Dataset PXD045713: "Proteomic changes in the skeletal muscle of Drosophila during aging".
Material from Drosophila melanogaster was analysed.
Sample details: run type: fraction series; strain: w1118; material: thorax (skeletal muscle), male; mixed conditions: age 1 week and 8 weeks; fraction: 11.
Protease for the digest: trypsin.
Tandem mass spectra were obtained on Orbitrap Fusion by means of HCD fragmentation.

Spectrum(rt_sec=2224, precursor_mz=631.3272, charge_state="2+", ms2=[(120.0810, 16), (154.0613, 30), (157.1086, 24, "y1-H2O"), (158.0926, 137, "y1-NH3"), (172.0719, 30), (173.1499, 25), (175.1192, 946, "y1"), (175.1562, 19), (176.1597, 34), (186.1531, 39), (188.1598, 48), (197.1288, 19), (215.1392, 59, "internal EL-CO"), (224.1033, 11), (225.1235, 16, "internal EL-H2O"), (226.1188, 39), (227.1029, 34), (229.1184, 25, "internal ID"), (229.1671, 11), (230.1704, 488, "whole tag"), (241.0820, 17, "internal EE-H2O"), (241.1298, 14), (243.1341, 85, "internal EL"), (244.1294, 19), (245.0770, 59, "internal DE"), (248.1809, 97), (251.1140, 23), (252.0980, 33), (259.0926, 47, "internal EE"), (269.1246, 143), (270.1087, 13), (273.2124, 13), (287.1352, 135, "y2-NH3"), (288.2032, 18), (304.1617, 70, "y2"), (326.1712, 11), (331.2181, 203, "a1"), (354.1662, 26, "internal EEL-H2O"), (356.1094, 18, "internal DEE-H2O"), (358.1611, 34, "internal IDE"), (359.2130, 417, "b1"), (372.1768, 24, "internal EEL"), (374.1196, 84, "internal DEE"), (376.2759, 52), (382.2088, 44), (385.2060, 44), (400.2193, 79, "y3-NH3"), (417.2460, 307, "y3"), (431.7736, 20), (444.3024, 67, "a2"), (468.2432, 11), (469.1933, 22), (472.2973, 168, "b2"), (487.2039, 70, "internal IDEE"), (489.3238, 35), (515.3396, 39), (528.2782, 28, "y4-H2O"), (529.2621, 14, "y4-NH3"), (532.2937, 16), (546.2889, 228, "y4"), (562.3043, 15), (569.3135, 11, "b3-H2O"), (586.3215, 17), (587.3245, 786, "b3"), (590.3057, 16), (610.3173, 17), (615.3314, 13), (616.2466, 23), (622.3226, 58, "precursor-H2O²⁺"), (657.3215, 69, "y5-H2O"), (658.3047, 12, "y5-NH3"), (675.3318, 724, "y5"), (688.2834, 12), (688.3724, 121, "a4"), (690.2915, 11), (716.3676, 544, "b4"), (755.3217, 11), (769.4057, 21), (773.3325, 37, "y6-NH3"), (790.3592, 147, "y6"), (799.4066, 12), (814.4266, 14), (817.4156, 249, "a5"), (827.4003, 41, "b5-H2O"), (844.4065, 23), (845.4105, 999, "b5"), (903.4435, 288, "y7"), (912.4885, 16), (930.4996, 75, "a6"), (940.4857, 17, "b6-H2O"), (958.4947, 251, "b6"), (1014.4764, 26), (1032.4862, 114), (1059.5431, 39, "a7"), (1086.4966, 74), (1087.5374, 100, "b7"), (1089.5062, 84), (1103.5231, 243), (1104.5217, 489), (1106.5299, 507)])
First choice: (+229.16)-EIDEELER (confidence 99%)
Mods: a TMT 6/10/11-plex tag on the N-terminus
Chemical formula: C50[13C]4H89N12[15N]O21
Error: -0.2 ppm
Bonds covered: 7 of 7
Precursor neutral mass: 1260.640 Da
Residues the ladder does not order: none